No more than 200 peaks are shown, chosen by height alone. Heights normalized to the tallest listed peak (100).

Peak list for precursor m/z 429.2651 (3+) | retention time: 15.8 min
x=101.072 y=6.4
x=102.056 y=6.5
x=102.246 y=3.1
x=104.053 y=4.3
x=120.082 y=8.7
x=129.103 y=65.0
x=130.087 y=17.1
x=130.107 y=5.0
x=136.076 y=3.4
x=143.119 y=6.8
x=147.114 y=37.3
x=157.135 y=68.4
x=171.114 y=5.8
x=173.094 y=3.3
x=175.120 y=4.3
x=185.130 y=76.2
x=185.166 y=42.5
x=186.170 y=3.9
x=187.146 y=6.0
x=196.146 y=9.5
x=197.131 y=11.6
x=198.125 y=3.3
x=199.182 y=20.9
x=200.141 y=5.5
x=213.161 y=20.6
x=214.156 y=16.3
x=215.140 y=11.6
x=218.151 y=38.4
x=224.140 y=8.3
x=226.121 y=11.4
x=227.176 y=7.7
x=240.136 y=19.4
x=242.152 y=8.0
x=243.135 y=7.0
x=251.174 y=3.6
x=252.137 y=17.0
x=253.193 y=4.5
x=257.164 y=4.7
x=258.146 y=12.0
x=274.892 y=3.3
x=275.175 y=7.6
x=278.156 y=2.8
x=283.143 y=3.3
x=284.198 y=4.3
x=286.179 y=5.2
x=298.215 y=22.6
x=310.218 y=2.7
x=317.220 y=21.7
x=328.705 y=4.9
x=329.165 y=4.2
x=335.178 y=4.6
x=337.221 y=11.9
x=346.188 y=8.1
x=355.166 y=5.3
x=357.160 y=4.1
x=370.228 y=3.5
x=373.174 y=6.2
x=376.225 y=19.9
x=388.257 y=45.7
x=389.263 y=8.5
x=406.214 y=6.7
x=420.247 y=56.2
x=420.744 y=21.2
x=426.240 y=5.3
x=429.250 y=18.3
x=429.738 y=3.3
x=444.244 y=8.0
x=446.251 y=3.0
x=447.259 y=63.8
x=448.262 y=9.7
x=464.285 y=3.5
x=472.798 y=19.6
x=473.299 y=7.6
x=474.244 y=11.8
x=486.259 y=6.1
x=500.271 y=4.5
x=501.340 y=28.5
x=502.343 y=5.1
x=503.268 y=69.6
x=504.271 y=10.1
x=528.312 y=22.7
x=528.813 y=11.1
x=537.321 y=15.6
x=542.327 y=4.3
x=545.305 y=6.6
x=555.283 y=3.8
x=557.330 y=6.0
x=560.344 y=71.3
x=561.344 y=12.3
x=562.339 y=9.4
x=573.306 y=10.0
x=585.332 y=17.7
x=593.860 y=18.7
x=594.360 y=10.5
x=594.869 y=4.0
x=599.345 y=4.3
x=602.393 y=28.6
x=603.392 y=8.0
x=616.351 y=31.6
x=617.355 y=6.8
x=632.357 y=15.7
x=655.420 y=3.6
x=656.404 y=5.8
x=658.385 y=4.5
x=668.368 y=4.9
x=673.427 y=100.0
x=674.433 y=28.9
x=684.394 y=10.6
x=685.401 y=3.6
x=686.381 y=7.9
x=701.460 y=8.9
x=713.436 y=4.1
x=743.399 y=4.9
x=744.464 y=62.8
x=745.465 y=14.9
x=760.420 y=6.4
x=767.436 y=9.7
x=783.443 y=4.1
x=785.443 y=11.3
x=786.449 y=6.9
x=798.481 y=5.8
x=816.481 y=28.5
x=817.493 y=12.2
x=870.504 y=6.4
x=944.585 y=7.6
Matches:
#1 VLEKDVTLAVAK, confident
PTMs: none; Mass error: +6.3 ppm; From protein: N-acetylmuramoyl-L-alanine amidase (DEACI_0841, A0A8S0W6V9); Protein positions: 65-76; Taxon: Acididesulfobacillus acetoxydans
Peak labels:
- E immonium, 102.056
- y1-H2O, 129.103
- y1-NH3, 130.087
- y1-H2O isotope, 130.107
- y1, 147.114
- a2, 185.166
- a2 isotope, 186.170
- y2-H2O, 200.141
- b2, 213.161
- y2, 218.151
- int. AVA, 242.152
- y5++, 251.174
- int. LAV, 284.198
- int. TLA, 286.179
- y3, 317.220
- int. EKD-H2O, 355.166
- int. EKD, 373.174
- y4, 388.257
- y4 isotope, 389.263
- y9-NH3++, 464.285
- y9++, 472.798
- y9++ isotope, 473.299
- int. LEKD, 486.259
- y5, 501.340
- y5 isotope, 502.343
- y10-H2O++, 528.312
- y10-H2O++ isotope, 528.813
- y10++, 537.321
- a5, 557.330
- b5, 585.332
- y11++, 593.860
- y11++ isotope, 594.360
- y6, 602.393
- y6 isotope, 603.392
- a6, 656.404
- b6, 684.394
- b6 isotope, 685.401
- y7, 701.460
- b7-H2O, 767.436
- b7, 785.443
- b7 isotope, 786.449
- y8-H2O, 798.481
- y8, 816.481
- y9, 944.585
Looks chimeric with: LALIATQK, charge 2, m/z 429.28; its peaks: b2 185.130, y2 275.175, b3 298.215, y3 376.225, y4 447.259, y5 560.344, y6 673.427, y7 744.464

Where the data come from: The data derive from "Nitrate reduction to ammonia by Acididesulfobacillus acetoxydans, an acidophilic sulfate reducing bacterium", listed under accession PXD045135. Origin (species): Acididesulfobacillus acetoxydans. Conditions of this sample: strain: DSM 29876; material: cells; medium: anoxic basal medium with glycerol and yeast extract; time: mid-exponential phase; treatment: nitrate as electron acceptor (20 mM nitrate). The protease here was trypsin. Instrument: Orbitrap Exploris 480, HCD.